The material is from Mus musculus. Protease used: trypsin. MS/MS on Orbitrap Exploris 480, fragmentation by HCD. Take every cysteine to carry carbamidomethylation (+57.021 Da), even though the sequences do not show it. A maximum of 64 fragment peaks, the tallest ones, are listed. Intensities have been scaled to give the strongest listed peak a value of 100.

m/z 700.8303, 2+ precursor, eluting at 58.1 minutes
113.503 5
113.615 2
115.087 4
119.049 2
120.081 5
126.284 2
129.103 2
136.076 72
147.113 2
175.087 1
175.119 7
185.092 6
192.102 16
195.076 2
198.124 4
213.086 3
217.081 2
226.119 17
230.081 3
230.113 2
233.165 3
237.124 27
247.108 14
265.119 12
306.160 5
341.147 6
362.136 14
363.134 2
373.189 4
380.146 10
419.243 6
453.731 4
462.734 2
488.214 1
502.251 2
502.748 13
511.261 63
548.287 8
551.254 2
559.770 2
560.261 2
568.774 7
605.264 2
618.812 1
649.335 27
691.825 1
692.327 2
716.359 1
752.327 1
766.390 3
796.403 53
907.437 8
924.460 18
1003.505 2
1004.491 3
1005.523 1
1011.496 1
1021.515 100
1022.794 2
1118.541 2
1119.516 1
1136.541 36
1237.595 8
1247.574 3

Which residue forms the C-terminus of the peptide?
Arginine, symbol R.

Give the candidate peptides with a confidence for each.
YTDPQFTELMR
Estimated probability: 0.99

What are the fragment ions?
1021.515 = y8, 136.076 = imm Y, 511.261 = y8 2+, 796.403 = y6, 1136.541 = y9, 649.335 = y5, 237.124 = a2, 924.460 = y7, 226.119 = int(PQ), 362.136 = b3-H2O, 247.108 = b2-H2O, 502.748 = y8-NH3 2+, 265.119 = b2, 380.146 = b3, 548.287 = y4, 1237.595 = y10, 907.437 = y7-NH3, 175.119 = y1, 568.774 = y9 2+, 419.243 = y3, 185.092 = int(DP-CO), 341.147 = int(DPQ), 120.081 = imm F, 306.160 = y2, 453.731 = y7-H2O 2+, 198.124 = int(PQ-CO), 373.189 = int(PQF), 213.086 = int(DP), 1004.491 = y8-NH3, 692.327 = precursor-H2O 2+ M+1, 462.734 = y7 2+, 559.770 = y9-H2O 2+, 217.081 = int(TD), 1003.505 = y8-H2O, 560.261 = y9-NH3 2+, 502.251 = y8-H2O 2+, 1118.541 = y9-H2O, 752.327 = b6, 691.825 = precursor-H2O 2+, 1119.516 = y9-NH3, 716.359 = int(PQFTEL), 488.214 = int(DPQF)

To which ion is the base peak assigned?
The peak at m/z 1021.515 is assigned to y8, which represents the last 8 residues (PQFTELMR), charge 1+.

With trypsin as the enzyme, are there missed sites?
Missed cleavages: none.

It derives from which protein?
Citrate synthase, mitochondrial (Cs, Q9CZU6), residues 246 to 256 (shared; other genes: 1).